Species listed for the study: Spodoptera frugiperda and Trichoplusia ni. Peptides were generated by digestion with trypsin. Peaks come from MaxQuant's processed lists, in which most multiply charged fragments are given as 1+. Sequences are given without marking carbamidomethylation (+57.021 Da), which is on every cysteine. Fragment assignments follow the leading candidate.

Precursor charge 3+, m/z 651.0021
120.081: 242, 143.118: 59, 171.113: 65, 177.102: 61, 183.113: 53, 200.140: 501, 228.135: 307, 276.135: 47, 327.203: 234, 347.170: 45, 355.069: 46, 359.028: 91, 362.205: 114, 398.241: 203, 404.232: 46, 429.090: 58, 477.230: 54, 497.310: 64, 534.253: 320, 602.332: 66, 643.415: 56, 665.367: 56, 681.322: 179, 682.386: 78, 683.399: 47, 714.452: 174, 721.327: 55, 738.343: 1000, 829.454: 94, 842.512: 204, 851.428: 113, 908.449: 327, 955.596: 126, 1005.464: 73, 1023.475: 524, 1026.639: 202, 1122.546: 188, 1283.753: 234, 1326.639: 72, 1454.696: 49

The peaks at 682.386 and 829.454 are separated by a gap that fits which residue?
Observed difference: 147.068. Matching residue: phenylalanine (F). Residue mass: 147.068.

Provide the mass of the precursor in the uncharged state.
Neutral mass: 1949.984 Da; formula: (m/z − 1.00728) × 3.

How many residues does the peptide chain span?
The peptide has 20 residues.

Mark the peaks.
y3+ +NTK = 362.205, y4+ +D = 477.230, y5+ +G = 534.253, y6+ +F = 681.322, y7+ +G = 738.343, y8+ +L = 851.428, y9+ +G = 908.449, y10+ +D = 1023.475, y11+ +V = 1122.546, y13+ +GF = 1326.639, y15+ +GA = 1454.696, b2+ +NI = 228.135, b3+ +V = 327.203, b4+ +A = 398.241, b5+ +V = 497.310, b8+ +GAG = 682.386, b9+ +F = 829.454, y10-H2O+ = 1005.464, b8-NH3+ = 665.367, a2+ = 200.140, internal-VA-CO = 143.118, internal-VA = 171.113, internal-AGF = 276.135, immonium F = 120.081

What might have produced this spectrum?
NIVAVGAGFVDGLGFGDNTK - almost certain

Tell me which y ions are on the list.
y3, y4, y5, y6, y7, y8, y9, y10, y11, y13 and y15.

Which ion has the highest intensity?
The annotation at m/z 738.343 is y7+, which stands for the last 7 residues (GFGDNTK), charge 1+.

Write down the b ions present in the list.
b2, b3, b4, b5, b8 and b9.